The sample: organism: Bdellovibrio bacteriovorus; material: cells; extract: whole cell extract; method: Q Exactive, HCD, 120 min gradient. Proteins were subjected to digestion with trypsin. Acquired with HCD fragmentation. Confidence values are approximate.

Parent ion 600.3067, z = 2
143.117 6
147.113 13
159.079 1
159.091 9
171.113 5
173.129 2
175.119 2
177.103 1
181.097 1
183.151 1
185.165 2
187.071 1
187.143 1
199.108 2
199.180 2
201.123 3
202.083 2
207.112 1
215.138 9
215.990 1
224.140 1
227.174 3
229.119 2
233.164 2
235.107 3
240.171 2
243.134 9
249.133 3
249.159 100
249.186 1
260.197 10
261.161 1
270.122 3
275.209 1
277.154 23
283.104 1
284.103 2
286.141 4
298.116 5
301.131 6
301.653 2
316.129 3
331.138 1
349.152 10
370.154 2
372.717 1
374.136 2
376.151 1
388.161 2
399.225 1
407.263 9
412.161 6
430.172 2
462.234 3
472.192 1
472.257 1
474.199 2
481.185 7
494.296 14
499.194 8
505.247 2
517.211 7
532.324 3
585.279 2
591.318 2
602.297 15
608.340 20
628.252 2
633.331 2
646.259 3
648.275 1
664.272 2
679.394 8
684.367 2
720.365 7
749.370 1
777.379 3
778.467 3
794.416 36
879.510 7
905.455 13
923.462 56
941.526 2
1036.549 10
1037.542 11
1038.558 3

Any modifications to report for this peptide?
None to report.

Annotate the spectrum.
147.113 (y1+), 159.091 (imm W), 202.083 (NS internal), 207.112 (SF-CO internal), 215.138 (LE-CO internal), 233.164 (FL-CO internal), 235.107 (SF internal), 243.134 (LE internal), 249.159 (a2+), 260.197 (y2+), 261.161 (FL internal), 277.154 (b2+), 298.116 (EW-H2O internal), 301.131 (WN internal), 316.129 (EW internal), 331.138 (NSF-H2O internal), 349.152 (NSF internal), 388.161 (WNS internal), 407.263 (y3+), 412.161 (EWN-H2O internal), 430.172 (EWN internal), 462.234 (y7++), 494.296 (y4+), 591.318 (y5-NH3+), 608.340 (y5+), 794.416 (y6+), 905.455 (y7-H2O+), 923.462 (y7+), 1036.549 (y8+)

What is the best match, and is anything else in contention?
YLEWNSFLK
ID confidence: almost certain

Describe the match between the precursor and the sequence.
Calculation gives m/z 600.3084, hence an error of -2.8 ppm.

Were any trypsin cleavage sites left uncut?
Count: 0.

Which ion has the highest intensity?
Ion a2+ is the peak at m/z 249.159: the first 2 residues (YL), charge 1+, minus CO.